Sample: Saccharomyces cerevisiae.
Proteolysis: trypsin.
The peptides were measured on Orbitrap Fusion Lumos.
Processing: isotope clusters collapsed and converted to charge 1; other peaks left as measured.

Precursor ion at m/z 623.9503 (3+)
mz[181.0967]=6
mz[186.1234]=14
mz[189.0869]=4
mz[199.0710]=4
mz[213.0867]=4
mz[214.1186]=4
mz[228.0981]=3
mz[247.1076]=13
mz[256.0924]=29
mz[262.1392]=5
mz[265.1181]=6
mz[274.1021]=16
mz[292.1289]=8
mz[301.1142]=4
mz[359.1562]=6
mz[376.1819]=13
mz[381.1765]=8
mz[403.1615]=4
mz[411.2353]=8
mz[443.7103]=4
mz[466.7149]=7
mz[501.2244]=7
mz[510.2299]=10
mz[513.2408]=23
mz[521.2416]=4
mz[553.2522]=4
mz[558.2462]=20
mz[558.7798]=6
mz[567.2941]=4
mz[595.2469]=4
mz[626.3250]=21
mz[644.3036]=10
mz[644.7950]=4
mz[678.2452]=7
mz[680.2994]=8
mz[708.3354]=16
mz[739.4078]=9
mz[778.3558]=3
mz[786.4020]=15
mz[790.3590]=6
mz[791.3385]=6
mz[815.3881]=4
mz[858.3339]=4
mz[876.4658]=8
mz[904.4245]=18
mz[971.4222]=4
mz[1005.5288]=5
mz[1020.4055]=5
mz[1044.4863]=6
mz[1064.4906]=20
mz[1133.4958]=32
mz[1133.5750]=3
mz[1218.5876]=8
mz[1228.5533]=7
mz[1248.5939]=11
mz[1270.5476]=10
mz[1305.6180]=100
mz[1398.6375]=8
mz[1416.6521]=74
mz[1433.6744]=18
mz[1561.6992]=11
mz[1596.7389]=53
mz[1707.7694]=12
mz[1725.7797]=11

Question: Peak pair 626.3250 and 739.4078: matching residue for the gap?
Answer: The residue mass of leucine or isoleucine (L/I) is 113.0841, which matches the gap of 113.0828.

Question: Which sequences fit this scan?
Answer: GSEYQGDQEHIIHNDK
Certainty: confident

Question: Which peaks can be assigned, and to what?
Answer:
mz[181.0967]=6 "?"
mz[186.1234]=14 "?"
mz[189.0869]=4 "?"
mz[199.0710]=4 "?"
mz[213.0867]=4 "?"
mz[214.1186]=4 "?"
mz[228.0981]=3 "?"
mz[247.1076]=13 "?"
mz[256.0924]=29 "b3-H2O"
mz[262.1392]=5 "y2"
mz[265.1181]=6 "?"
mz[274.1021]=16 "b3"
mz[292.1289]=8 "internal YQ"
mz[301.1142]=4 "internal QGD"
mz[359.1562]=6 "y3-NH3"
mz[376.1819]=13 "y3"
mz[381.1765]=8 "?"
mz[403.1615]=4 "?"
mz[411.2353]=8 "?"
mz[443.7103]=4 "?"
mz[466.7149]=7 "?"
mz[501.2244]=7 "?"
mz[510.2299]=10 "?"
mz[513.2408]=23 "y4"
mz[521.2416]=4 "?"
mz[553.2522]=4 "?"
mz[558.2462]=20 "?"
mz[558.7798]=6 "y9-NH3(2+)"
mz[567.2941]=4 "?"
mz[595.2469]=4 "?"
mz[626.3250]=21 "y5"
mz[644.3036]=10 "y11-H2O(2+)"
mz[644.7950]=4 "y11-NH3(2+)"
mz[678.2452]=7 "?"
mz[680.2994]=8 "?"
mz[708.3354]=16 "y12-H2O(2+)"
mz[739.4078]=9 "y6"
mz[778.3558]=3 "?"
mz[786.4020]=15 "?"
mz[790.3590]=6 "y13-NH3(2+)"
mz[791.3385]=6 "?"
mz[815.3881]=4 "?"
mz[858.3339]=4 "?"
mz[876.4658]=8 "y7"
mz[904.4245]=18 "?"
mz[971.4222]=4 "?"
mz[1005.5288]=5 "?"
mz[1020.4055]=5 "?"
mz[1044.4863]=6 "?"
mz[1064.4906]=20 "?"
mz[1133.4958]=32 "?"
mz[1133.5750]=3 "y9"
mz[1218.5876]=8 "?"
mz[1228.5533]=7 "?"
mz[1248.5939]=11 "y10"
mz[1270.5476]=10 "?"
mz[1305.6180]=100 "y11"
mz[1398.6375]=8 "?"
mz[1416.6521]=74 "y12-NH3"
mz[1433.6744]=18 "y12"
mz[1561.6992]=11 "?"
mz[1596.7389]=53 "y13"
mz[1707.7694]=12 "y14-H2O"
mz[1725.7797]=11 "y14"

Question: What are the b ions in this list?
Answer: b3.

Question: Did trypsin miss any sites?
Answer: The peptide contains none.

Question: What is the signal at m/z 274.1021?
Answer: Identity of m/z 274.1021: b3 - the first 3 residues (GSE), charge 1+.

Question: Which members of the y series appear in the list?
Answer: y2, y3, y4, y5, y6, y7, y9, y10, y11, y12, y13 and y14.